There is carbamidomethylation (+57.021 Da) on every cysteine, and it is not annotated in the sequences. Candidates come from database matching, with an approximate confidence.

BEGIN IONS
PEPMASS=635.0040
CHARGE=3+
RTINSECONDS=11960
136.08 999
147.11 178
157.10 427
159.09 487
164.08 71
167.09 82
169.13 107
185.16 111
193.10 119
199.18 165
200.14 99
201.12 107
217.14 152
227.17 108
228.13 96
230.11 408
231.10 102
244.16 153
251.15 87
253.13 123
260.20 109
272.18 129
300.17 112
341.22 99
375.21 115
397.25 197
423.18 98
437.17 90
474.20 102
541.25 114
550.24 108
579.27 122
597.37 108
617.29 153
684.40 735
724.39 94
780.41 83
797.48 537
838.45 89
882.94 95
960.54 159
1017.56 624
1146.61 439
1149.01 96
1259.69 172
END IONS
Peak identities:
| m/z | ion |
|---|---|
| 147.11 | y(1) +K |
| 260.20 | y(2) +L |
| 397.25 | y(3) +H |
| 597.37 | y(5) +SL |
| 684.40 | y(6) +S |
| 797.48 | y(7) +L |
| 1017.56 | y(9) +GY |
| 1146.61 | y(10) +E |
| 1259.69 | y(11) +L |
| 157.10 | b(2) +VG |
| 228.13 | b(3) +A |
| 200.14 | a(3) |
| 201.12 | int. LS |
| 230.11 | int. GAT |
| 231.10 | int. TE |
| 251.15 | int. LH |
| 272.18 | int. WL-CO |
| 300.17 | int. WL |
| 136.08 | imm(Y) |
| 159.09 | imm(W) |
Likeliest peptide: VGATEWLEGYLSSLHLK 0.99
Chemical formula: C88H135N21O26 | Calculated mass: 1901.9887 Da | Precursor mass error: +0.8 ppm | Share of listed intensity explained: 69% | Backbone bonds with an ion: 11 of 16

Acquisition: Species sampled: Homo sapiens. Peptide fragmentation: HCD.